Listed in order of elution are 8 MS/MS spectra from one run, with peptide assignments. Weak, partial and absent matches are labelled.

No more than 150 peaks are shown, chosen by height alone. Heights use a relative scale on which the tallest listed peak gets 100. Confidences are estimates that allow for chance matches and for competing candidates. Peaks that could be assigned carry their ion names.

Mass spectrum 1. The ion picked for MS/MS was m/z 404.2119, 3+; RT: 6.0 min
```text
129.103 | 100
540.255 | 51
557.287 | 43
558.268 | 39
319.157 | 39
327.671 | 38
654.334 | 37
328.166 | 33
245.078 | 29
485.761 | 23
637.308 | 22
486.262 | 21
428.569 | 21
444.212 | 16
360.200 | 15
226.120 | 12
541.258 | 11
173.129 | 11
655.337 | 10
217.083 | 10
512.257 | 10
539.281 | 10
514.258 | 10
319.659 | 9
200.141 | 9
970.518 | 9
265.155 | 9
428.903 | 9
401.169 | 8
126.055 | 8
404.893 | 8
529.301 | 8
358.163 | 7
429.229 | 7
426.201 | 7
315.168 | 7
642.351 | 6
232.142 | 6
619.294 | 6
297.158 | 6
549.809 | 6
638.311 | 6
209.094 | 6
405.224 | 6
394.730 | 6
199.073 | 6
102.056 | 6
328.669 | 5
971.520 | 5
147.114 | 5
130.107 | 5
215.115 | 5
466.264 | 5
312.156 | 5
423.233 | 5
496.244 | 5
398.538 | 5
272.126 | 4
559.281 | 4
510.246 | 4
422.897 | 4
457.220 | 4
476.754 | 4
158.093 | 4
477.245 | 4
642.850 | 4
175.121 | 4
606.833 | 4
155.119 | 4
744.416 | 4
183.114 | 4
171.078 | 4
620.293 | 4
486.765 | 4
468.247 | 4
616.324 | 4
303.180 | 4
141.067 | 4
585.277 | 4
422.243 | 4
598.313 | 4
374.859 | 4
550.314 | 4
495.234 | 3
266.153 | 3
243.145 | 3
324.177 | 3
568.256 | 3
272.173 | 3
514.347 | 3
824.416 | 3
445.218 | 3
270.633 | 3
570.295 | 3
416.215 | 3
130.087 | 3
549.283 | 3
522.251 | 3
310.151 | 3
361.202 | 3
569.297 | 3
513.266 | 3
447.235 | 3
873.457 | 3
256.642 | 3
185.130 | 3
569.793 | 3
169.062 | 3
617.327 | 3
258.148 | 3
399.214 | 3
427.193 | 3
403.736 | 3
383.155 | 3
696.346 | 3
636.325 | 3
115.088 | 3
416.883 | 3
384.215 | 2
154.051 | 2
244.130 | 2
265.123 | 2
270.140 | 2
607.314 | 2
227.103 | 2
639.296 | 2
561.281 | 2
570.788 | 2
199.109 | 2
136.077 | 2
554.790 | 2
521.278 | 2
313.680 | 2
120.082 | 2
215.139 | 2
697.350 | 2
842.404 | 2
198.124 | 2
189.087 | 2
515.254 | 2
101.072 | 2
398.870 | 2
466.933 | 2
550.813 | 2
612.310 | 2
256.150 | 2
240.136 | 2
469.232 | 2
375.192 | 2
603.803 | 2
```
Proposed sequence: no confident match

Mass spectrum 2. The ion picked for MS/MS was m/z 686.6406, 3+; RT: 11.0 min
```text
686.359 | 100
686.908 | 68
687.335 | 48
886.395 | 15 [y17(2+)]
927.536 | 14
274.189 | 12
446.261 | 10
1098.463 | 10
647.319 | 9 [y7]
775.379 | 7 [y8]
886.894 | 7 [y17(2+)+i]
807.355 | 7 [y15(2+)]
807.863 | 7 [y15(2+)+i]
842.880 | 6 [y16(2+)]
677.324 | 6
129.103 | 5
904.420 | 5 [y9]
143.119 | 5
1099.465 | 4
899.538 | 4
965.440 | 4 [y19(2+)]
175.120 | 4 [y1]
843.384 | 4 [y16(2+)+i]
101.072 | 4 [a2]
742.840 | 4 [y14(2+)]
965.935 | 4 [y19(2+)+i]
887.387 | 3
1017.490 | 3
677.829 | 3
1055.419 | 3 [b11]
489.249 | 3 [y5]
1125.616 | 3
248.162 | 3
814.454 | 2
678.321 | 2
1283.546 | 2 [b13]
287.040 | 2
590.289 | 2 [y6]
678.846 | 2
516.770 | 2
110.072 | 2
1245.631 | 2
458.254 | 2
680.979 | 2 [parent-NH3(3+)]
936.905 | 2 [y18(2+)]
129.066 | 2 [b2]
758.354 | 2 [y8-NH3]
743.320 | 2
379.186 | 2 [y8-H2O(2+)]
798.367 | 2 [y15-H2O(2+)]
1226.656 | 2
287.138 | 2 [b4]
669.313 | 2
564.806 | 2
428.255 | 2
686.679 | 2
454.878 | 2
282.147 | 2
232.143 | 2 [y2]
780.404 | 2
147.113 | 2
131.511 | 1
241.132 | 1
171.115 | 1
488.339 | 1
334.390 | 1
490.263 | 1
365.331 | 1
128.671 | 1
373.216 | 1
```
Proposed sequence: GAGTSAEETTQVEQGTGAEGR, carrying a sodium ion in place of a proton (+21.982 Da) at an undetermined site
Confidence in the match: good, 90%
Next best: nothing close
Protein's organism: Acididesulfobacillus acetoxydans

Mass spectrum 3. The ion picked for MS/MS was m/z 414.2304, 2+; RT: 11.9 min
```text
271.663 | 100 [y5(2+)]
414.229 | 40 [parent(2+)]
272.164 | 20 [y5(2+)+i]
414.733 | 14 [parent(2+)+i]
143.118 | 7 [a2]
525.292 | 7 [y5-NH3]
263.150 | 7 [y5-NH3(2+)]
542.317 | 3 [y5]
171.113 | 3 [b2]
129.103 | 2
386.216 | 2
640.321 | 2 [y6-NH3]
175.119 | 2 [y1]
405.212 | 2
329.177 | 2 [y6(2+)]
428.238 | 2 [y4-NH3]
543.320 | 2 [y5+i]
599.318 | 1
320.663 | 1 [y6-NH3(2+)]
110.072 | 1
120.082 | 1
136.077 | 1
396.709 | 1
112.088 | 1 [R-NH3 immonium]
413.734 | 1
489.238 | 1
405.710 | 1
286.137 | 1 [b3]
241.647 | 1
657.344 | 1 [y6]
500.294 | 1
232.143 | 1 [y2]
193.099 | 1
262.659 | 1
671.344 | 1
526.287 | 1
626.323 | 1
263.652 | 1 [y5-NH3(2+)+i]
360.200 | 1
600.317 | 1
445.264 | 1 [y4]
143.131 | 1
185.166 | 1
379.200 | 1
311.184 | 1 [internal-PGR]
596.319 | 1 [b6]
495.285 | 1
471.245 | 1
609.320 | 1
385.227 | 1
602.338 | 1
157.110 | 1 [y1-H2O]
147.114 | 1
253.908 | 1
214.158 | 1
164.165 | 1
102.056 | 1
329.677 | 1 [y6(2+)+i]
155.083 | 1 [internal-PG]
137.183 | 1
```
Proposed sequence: GLDPGRGR
Confidence in the match: fair, 70%
Next best: nothing close

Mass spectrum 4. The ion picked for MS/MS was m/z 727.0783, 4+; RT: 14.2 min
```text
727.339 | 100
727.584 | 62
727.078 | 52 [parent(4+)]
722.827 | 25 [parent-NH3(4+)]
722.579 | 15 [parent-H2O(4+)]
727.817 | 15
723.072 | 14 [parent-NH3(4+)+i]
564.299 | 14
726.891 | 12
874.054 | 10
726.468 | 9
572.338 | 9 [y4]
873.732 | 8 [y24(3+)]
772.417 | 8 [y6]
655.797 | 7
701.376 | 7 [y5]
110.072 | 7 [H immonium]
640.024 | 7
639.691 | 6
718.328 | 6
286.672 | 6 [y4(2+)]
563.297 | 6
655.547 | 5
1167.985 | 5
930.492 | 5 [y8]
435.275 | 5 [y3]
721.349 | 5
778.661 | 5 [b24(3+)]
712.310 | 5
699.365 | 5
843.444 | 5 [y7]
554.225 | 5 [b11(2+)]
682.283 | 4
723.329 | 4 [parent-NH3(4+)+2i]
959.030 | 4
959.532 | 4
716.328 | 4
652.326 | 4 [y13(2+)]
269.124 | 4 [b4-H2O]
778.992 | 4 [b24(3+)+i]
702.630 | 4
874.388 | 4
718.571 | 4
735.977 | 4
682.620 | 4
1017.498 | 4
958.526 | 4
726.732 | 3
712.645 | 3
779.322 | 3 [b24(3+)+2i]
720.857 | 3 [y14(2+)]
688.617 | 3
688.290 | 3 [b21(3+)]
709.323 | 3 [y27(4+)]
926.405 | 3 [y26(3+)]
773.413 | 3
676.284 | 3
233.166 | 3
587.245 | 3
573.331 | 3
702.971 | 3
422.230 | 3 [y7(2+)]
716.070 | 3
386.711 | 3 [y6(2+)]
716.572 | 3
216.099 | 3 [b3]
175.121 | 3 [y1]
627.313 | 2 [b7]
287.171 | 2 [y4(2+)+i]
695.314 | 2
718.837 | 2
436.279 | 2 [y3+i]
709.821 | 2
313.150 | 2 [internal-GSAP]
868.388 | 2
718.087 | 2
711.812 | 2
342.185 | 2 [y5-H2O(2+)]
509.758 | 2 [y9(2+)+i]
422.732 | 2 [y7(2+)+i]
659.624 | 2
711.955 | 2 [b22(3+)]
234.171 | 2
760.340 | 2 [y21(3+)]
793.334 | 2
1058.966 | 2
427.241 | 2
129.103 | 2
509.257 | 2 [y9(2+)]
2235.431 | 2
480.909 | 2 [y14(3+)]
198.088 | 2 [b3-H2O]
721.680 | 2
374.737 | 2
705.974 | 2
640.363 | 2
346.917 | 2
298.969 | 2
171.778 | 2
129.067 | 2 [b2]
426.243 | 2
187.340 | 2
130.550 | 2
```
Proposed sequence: AGSAPKDQAQDQETHGGATSSAAEHFLR + a calcium ion in place of two protons (+37.947 Da) (site open)
Confidence in the match: good, 90%
Next best: nothing close
Protein's organism: Acididesulfobacillus acetoxydans

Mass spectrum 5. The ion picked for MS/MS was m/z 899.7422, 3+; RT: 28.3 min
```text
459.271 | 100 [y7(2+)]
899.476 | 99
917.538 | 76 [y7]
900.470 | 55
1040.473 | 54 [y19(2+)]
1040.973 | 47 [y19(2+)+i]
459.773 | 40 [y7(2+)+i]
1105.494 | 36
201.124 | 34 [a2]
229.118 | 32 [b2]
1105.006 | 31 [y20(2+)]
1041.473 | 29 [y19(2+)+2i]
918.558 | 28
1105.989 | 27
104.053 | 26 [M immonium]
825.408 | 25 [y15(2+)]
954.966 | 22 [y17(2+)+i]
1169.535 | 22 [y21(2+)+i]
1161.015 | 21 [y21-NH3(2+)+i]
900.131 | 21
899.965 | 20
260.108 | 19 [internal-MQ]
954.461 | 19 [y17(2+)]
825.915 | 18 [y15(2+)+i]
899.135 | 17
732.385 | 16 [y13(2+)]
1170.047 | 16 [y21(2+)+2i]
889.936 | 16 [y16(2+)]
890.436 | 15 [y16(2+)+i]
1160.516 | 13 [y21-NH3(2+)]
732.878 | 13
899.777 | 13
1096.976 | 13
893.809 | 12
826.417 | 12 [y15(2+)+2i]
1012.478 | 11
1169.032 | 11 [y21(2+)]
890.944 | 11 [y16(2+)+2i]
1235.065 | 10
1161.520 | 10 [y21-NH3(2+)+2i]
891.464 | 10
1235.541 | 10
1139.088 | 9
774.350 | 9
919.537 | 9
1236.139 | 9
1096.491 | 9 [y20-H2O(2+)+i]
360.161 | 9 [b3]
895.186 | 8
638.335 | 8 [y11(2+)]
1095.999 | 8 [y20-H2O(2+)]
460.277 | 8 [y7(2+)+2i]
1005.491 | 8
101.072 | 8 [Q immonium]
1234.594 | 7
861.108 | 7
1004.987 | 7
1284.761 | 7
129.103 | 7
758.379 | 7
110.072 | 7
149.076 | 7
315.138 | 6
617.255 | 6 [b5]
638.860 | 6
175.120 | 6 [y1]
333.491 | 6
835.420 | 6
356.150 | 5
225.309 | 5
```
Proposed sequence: DLMQEGDEEGEGMSGVDPRYVINR selected as M+1
Confidence in the match: good, 90%
Next best: nothing close
Modifications: none
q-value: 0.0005
Protein's organism: Acididesulfobacillus acetoxydans

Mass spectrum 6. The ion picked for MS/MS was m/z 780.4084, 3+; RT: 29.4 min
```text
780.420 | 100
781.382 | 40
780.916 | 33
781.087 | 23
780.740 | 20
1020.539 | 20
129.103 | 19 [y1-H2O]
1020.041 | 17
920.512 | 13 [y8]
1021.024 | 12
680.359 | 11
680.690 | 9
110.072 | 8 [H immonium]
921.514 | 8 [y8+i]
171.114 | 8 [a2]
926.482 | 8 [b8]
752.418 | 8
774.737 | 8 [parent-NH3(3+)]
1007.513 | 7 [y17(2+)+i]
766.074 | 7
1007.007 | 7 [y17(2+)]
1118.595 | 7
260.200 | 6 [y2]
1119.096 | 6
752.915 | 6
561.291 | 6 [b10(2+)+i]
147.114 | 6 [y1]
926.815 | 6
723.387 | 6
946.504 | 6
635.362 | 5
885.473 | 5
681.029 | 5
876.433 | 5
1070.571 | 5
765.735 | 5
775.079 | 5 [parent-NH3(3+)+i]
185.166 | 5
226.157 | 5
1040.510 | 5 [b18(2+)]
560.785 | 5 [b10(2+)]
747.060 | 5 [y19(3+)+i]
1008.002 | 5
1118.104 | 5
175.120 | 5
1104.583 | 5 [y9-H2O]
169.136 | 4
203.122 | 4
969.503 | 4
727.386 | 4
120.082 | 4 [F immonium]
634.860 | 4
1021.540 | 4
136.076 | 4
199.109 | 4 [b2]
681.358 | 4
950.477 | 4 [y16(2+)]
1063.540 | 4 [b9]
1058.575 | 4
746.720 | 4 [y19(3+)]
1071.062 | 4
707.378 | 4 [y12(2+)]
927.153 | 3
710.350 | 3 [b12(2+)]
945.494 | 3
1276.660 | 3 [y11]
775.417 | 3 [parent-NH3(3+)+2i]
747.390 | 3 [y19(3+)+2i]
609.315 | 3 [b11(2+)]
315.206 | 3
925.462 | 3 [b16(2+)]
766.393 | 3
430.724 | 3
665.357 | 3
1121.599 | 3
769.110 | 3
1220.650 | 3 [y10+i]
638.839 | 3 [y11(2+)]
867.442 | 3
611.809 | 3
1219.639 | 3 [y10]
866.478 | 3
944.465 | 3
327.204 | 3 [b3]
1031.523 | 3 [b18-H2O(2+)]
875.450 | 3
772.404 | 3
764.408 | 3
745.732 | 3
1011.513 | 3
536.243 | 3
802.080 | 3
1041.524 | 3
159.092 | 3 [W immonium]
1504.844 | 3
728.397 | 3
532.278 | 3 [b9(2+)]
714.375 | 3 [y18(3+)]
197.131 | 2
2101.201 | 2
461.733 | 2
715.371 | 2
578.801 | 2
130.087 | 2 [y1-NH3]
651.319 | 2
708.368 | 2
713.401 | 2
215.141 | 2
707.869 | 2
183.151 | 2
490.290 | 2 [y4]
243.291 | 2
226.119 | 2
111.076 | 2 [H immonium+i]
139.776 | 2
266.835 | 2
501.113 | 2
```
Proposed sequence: TPKLDELEHGPW(ox)PSFVTEIK
Confidence in the match: fair, 75%
Next best: nothing close

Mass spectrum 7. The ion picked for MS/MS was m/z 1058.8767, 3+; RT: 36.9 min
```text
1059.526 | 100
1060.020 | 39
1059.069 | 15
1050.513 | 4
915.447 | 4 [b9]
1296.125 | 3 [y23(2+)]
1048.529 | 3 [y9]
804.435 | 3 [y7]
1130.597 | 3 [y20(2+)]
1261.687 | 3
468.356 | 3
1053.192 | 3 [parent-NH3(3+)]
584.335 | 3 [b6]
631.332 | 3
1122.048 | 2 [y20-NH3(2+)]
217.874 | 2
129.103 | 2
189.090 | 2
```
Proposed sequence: GKVGEISEDPSTKDLTLQVEDQ(deam)LTGNIMR
Confidence in the match: speculative, 30%
Next best: GKVGEISEDPSTKDLTLQ(deam)VEDQLTGNIMR (speculative, 15%)
Positional isomers that this scan does not fully resolve.

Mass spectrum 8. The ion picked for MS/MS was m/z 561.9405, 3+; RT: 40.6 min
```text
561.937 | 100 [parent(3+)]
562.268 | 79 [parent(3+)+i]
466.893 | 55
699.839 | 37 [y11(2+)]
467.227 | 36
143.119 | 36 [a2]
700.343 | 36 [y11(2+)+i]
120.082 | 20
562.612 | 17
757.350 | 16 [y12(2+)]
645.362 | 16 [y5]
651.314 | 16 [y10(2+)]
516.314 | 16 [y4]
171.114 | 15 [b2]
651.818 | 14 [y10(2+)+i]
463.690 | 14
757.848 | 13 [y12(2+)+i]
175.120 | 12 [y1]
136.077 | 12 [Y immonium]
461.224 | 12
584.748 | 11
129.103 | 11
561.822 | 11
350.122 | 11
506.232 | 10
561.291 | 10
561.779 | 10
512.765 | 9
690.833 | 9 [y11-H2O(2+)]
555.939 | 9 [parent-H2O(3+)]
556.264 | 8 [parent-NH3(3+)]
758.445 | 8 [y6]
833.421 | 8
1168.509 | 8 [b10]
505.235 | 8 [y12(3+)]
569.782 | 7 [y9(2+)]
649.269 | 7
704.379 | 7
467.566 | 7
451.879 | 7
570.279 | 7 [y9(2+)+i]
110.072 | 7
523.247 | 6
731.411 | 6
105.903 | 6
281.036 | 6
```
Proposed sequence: GLDPYDINIEELVR with a potassium ion in place of a proton (+37.956 Da) (unlocalised)
Confidence in the match: good, 90%
Next best: nothing close
Protein's organism: Acididesulfobacillus acetoxydans

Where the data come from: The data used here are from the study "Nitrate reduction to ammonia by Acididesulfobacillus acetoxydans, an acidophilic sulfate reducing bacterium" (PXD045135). This sample is of Acididesulfobacillus acetoxydans origin. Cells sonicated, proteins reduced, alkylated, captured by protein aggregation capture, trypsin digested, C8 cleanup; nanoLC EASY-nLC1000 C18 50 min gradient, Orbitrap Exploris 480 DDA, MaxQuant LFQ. Experimental condition: strain: DSM 29876; material: cells; medium: anoxic basal medium with glycerol and yeast extract; time: mid-exponential phase; treatment: sulfate as electron acceptor (20 mM sulfate). Proteolysis: trypsin. Which instrument and fragmentation? Orbitrap Exploris 480 and HCD.